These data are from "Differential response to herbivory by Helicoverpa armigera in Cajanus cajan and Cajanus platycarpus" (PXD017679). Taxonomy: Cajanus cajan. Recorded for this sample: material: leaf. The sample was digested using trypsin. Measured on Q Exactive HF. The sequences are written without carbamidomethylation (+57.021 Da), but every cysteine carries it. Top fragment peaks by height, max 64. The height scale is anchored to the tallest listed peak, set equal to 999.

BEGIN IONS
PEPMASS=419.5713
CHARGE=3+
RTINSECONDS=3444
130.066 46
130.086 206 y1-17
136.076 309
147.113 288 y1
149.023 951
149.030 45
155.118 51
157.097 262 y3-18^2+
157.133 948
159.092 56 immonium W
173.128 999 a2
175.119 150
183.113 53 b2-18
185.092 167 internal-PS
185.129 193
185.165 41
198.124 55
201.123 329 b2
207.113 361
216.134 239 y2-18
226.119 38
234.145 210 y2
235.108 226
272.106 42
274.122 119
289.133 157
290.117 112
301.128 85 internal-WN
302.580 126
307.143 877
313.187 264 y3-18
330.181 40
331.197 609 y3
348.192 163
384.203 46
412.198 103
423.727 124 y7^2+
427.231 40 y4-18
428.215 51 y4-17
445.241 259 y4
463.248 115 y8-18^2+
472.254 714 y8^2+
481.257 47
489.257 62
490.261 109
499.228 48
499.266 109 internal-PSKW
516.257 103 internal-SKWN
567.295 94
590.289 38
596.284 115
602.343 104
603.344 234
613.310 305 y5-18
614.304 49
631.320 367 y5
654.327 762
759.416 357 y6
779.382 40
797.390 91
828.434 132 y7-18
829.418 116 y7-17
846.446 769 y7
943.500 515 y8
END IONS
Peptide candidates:
  LSIPSKWNPSK, confident
Calculated monoisotopic mass: 1255.6925 Da | Precursor error: -0.3 ppm | Matched intensity: 53% | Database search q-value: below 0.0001 | Residues the ladder does not order: L1-S2